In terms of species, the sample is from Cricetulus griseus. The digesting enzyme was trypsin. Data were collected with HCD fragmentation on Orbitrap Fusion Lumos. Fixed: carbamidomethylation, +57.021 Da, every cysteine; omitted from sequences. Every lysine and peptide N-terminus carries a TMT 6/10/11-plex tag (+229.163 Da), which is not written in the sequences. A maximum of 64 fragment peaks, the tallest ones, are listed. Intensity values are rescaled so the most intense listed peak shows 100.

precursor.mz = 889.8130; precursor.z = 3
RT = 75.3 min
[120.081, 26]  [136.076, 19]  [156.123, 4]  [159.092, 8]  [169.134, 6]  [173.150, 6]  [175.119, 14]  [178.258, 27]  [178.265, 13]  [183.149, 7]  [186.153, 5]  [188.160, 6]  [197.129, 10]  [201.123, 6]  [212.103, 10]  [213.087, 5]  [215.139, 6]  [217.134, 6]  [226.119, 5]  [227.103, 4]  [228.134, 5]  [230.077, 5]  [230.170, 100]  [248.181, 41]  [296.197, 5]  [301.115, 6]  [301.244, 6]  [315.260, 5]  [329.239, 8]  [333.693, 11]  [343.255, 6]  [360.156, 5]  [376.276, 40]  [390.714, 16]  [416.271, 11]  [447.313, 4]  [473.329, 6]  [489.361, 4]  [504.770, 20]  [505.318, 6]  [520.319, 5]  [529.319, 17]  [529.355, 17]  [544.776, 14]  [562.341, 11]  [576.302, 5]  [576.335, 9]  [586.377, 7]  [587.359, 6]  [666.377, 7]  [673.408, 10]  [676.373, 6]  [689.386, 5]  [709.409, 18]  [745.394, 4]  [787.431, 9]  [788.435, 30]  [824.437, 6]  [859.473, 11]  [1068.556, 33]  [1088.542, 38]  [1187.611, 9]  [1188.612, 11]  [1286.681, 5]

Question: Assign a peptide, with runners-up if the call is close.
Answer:
- SVLGSDANDVVITVPFDFGEK (0.99)

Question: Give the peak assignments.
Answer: 376.276 (y1), 505.318 (y2), 562.341 (y3), 709.409 (y4), 824.437 (y5), 1068.556 (y7), 416.271 (b2), 529.355 (b3), 586.377 (b4), 673.408 (b5), 788.435 (b6), 859.473 (b7), 1088.542 (b9), 1187.611 (b10), 1286.681 (b11), 301.115 (DAN internal), 360.156 (PFD internal), 120.081 (imm. F), 230.170 (whole tag), 1188.612 (b10 iso1)

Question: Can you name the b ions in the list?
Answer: b2, b3, b4, b5, b6, b7, b9, b10 and b11.